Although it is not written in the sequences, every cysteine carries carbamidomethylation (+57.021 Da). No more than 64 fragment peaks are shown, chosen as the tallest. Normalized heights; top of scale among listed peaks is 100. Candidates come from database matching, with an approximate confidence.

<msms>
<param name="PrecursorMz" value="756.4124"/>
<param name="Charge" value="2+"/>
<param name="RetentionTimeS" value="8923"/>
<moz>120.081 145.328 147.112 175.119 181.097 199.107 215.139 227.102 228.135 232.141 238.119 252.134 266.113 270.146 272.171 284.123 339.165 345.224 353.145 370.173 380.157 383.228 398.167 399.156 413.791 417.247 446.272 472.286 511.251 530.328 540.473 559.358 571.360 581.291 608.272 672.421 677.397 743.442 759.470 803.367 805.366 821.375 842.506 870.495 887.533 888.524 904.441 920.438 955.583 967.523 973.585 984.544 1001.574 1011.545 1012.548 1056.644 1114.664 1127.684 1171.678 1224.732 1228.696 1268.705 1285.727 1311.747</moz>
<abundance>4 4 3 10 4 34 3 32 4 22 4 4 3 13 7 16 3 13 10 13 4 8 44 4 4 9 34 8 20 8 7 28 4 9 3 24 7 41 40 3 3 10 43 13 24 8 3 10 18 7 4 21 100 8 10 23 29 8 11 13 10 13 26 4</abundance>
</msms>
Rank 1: [+26.0157]-EAGNINQSLLTLGR (probable)
Mods: an acetaldehyde adduct on the N-terminus | Precursor error: -0.1 ppm | Cleavages seen: 11 of 13 | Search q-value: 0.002 | Protein: Kinesin-like protein KIF11 (KIF11, P52732) | Position in protein: 284-297 | Organism: Homo sapiens | Measured neutral mass: 1510.810 Da | Residues the ladder does not order: E1-A2, S8-L9
Ions assigned: 175.119 -> y1; 199.107 -> a2; 215.139 -> internal LT; 227.102 -> b2; 228.135 -> internal NI; 232.141 -> y2; 266.113 -> b3-H2O; 284.123 -> b3; 345.224 -> y3; 370.173 -> a4; 380.157 -> b4-H2O; 398.167 -> b4; 446.272 -> y4; 511.251 -> b5; 559.358 -> y5; 608.272 -> b6-NH3; 759.470 -> y7; 870.495 -> y8-NH3; 887.533 -> y8; 984.544 -> y9-NH3; 1001.574 -> y9; 1114.664 -> y10; 1228.696 -> y11; 1268.705 -> y12-NH3; 1285.727 -> y12

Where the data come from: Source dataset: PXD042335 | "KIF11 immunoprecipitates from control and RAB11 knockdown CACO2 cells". Sample origin: Homo sapiens. Anti-KIF11 immunoprecipitation with protein G agarose; SDS-PAGE, Sypro Ruby/Coomassie staining, gel slices pooled into high and low molecular weight samples; in-gel trypsin digestion, C18 desalting; LC-MS/MS on Q Exactive HF. Sample details: strain: Caco2; material: cell lysate immunoprecipitate; genotype: RAB11 knockdown; treatment: anti-KIF11 immunoprecipitation. The protease here was trypsin. Mass spectrometer: Q Exactive HF. Fragmentation method: HCD.